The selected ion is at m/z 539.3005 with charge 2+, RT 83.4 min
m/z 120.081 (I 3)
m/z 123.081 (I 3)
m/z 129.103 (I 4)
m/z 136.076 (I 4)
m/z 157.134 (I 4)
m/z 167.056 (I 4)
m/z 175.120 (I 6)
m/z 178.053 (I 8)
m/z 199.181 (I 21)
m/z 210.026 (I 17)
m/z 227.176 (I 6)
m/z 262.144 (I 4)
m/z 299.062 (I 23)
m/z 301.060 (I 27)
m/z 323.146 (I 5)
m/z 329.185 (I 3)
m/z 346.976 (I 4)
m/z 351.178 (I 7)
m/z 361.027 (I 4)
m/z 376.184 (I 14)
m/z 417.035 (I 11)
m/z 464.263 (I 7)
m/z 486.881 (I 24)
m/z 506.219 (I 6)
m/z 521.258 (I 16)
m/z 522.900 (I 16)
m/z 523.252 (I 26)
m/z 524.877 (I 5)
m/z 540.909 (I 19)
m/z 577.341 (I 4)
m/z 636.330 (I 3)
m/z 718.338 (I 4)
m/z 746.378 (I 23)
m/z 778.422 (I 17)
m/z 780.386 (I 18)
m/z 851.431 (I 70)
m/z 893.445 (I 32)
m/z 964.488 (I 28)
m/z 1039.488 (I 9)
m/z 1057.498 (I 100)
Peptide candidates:
* LLAGSIFNDK (prob. 99%)
Modifications: none | Elemental formula: C49H80N12O15 | Theoretical neutral mass: 1076.5866 Da | Error: -0.2 ppm | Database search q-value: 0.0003 | Source protein: cGMP-dependent protein kinase (CPKG1, Q695H0) | Location: 628-637 | Neutral mass: 1076.586 Da | Order not fixed by the main ion series: G4-S5, D9-K10
Fragment matches:
m/z 120.081 (I 3) (F immonium)
m/z 123.081 (I 3) (n/a)
m/z 129.103 (I 4) (y1-H2O)
m/z 136.076 (I 4) (n/a)
m/z 157.134 (I 4) (n/a)
m/z 167.056 (I 4) (n/a)
m/z 175.120 (I 6) (n/a)
m/z 178.053 (I 8) (n/a)
m/z 199.181 (I 21) (a2)
m/z 210.026 (I 17) (n/a)
m/z 227.176 (I 6) (b2)
m/z 262.144 (I 4) (y2)
m/z 299.062 (I 23) (n/a)
m/z 301.060 (I 27) (n/a)
m/z 323.146 (I 5) (n/a)
m/z 329.185 (I 3) (int LAGS)
m/z 346.976 (I 4) (n/a)
m/z 351.178 (I 7) (n/a)
m/z 361.027 (I 4) (n/a)
m/z 376.184 (I 14) (y3)
m/z 417.035 (I 11) (n/a)
m/z 464.263 (I 7) (n/a)
m/z 486.881 (I 24) (n/a)
m/z 506.219 (I 6) (y4-NH3)
m/z 521.258 (I 16) (n/a)
m/z 522.900 (I 16) (n/a)
m/z 523.252 (I 26) (y4)
m/z 524.877 (I 5) (n/a)
m/z 540.909 (I 19) (n/a)
m/z 577.341 (I 4) (n/a)
m/z 636.330 (I 3) (y5)
m/z 718.338 (I 4) (n/a)
m/z 746.378 (I 23) (n/a)
m/z 778.422 (I 17) (n/a)
m/z 780.386 (I 18) (y7)
m/z 851.431 (I 70) (y8)
m/z 893.445 (I 32) (n/a)
m/z 964.488 (I 28) (n/a)
m/z 1039.488 (I 9) (n/a)
m/z 1057.498 (I 100) (n/a)

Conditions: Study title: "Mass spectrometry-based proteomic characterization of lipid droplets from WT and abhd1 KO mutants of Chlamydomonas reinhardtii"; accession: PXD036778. The analysed material came from Chlamydomonas reinhardtii. Sample details: material: isolated lipid droplets; treatment: nitrogen starvation; genotype: abhd1-1 knockout. The digest was prepared with trypsin. Instrument = Q Exactive HF.